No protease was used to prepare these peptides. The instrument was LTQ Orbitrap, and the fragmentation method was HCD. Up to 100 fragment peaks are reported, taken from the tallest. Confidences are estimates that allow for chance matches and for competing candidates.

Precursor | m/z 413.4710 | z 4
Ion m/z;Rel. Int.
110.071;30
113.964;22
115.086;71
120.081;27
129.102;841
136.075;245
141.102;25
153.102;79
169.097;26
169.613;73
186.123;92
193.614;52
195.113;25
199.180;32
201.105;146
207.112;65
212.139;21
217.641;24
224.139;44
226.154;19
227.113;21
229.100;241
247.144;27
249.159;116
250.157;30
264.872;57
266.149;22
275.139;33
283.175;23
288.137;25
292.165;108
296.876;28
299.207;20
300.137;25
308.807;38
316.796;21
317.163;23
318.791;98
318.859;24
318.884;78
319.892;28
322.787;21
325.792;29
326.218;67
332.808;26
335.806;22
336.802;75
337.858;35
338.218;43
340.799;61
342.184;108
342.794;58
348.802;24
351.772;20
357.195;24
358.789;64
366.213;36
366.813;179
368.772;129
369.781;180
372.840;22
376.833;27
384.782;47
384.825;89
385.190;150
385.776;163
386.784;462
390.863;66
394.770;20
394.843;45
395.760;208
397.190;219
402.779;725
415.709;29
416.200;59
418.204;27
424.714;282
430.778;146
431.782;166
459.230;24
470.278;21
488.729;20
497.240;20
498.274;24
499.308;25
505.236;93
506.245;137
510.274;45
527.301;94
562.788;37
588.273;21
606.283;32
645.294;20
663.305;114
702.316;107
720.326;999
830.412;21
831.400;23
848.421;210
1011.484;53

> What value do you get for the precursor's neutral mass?
Neutral mass: 1649.855 Da; formula: (m/z − 1.00728) × 4.

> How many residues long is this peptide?
Length: 16 residues.

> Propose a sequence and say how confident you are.
GKPMIIYKGGTSREGG
Match probability: 0.98

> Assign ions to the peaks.
imm Y	136.075
b2-NH3	169.097
b2	186.123
b3-NH3	266.149
b3	283.175
internal PMI	342.184
internal KPM	357.195
b4-NH3	397.190
y9-H2O²⁺	415.709
y9-NH3²⁺	416.200
y4	418.204
y9²⁺	424.714
internal KPMI	470.278
y10-H2O²⁺	497.240
a5	499.308
y5	505.236
y10²⁺	506.245
b5-NH3	510.274
b5	527.301
y11²⁺	562.788
y6-H2O	588.273
y6	606.283
y7-H2O	645.294
y7	663.305
y8-H2O	702.316
y8	720.326
y9-H2O	830.412
y9-NH3	831.400
y9	848.421
y10	1011.484

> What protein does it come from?
Gelsolin (GSN, P06396), residues 541 to 556.

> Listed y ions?
y4, y5, y6, y7, y8, y9, y10 and y11.